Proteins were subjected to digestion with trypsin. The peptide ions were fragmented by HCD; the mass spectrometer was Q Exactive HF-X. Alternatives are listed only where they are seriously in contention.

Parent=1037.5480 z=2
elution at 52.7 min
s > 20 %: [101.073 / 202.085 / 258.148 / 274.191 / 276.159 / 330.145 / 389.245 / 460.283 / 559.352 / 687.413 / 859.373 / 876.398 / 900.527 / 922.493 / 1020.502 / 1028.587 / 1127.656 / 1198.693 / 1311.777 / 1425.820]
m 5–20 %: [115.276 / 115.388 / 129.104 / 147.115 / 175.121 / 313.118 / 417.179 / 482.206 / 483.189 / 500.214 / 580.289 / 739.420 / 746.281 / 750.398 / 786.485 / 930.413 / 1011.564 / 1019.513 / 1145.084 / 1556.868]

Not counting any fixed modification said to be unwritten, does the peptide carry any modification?
No.

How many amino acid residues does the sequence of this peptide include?
Length: 19 residues.

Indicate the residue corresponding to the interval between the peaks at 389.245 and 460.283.
The observed gap, 71.038, agrees with the residue mass of alanine (A), 71.037.

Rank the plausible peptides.
SNQSTMNLAVQNVQVAIEK 0.99

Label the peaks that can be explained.
y11 at 1198.693; y4 at 460.283; y9 at 1028.587; y10 at 1127.656; y8 at 900.527; y6 at 687.413; y13 at 1425.820; y2 at 276.159; b3 at 330.145; y3 at 389.245; y5 at 559.352; y12 at 1311.777; b8 at 876.398; y2-H2O at 258.148; immonium Q at 101.073; b8-NH3 at 859.373; b2 at 202.085; y9-NH3 at 1011.564; y1 at 147.115; b5-H2O at 500.214; b4 at 417.179; b3-NH3 at 313.118; y14 at 1556.868; b7-NH3 at 746.281; y7 at 786.485; b9-NH3 at 930.413; y1-H2O at 129.104

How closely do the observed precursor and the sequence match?
Error +14.0 ppm vs. calculated m/z 1037.5335.

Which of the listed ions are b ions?
b2, b3, b4 and b8.